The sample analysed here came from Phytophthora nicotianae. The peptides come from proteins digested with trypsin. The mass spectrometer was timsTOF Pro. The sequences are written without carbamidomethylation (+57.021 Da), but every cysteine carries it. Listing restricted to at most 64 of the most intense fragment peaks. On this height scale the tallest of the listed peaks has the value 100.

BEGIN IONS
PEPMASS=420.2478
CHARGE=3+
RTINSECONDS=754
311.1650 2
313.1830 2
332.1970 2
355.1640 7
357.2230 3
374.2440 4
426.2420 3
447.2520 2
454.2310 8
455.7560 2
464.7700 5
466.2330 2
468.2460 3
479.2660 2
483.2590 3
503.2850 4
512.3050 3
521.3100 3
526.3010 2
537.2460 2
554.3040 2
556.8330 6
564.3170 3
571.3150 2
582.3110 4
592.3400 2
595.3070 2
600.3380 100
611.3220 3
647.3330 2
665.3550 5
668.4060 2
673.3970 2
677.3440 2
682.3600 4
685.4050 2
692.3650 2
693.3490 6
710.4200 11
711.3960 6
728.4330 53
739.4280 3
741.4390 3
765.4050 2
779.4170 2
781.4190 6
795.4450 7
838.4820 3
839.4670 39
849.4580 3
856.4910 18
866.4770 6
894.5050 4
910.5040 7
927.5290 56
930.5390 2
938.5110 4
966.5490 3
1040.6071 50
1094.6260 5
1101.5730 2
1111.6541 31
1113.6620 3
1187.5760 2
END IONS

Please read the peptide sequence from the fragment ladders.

Precursor m/z = 420.2478, charge = 3+, neutral mass = 1257.722 Da.

y ladder from the C-terminus, baseline water + proton = 19.018:
y? 374.2440: +355.2262 = an unresolved gap
y? 503.2850: +129.0410 = E
y? 600.3380: +97.0530 = P
y? 728.4330: +128.0950 = K
y? 856.4910: +128.0580 = Q
y? 927.5290: +71.0380 = A
y? 1040.6071: +113.0781 = L/I
y? 1111.6541: +71.0470 = A
MH+ minus the last y ion: 147.07 = F

Combined: FALAQKPE<355.2262>. These steps give only the mass of each gap. Read L as L or I.

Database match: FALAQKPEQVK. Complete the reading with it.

QVK weighs 355.222, for the gap of 355.2262.
Its calculated mass is 1257.708 Da, and the precursor gives 1257.722.

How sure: confident, 99%
Peak identities: {"y3": 374.2440, "y4": 503.2850, "y5": 600.3380, "y6": 728.4330, "y7": 856.4910, "y8": 927.5290, "y9": 1040.6071, "y10": 1111.6541, "b3": 332.1970, "y6-18": 710.4200, "y7-18": 838.4820, "y7-17": 839.4670, "y8-17": 910.5040, "y8-17^2": 455.7560, "y10-17": 1094.6260, "internal-PEQ": 355.1640, "internal-PEQV": 454.2310, "internal-QKPE": 483.2590}